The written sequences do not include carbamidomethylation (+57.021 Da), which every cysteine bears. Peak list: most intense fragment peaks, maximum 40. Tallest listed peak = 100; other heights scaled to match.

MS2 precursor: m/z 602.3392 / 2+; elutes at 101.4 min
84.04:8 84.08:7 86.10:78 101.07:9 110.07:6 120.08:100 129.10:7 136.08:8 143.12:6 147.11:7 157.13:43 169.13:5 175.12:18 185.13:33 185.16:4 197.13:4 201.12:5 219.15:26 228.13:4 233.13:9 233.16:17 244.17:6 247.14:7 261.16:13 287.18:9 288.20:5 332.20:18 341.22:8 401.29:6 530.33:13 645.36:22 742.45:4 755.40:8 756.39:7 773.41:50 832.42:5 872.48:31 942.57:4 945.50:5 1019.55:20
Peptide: ALFVQDELLR
Probability: 0.99
Modified residues: none
Elemental formula: C55H90N14O16
Calculated monoisotopic mass: 1202.6659 Da
Precursor mass error: -1.7 ppm
Bond coverage: 8 of 9
Precursor neutral mass: 1202.664 Da
Stretches of unproven order: A1-L2
Fragment ions:
175.12,y1
288.20,y2
401.29,y3
530.33,y4
645.36,y5
773.41,y6
872.48,y7
1019.55,y8
185.13,b2
332.20,b3
755.40,y6-H2O
756.39,y6-NH3
157.13,a2
219.15,int(FV-CO)
228.13,int(VQ)
233.16,int(LF-CO)
247.14,int(FV)
261.16,int(LF)
84.04,immonium E-H2O
86.10,immonium L/I
101.07,immonium Q
120.08,immonium F

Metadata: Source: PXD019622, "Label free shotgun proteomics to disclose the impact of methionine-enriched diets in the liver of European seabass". The biological source of the sample is Dicentrarchus labrax. The digestion used trypsin. Recorded on Q Exactive.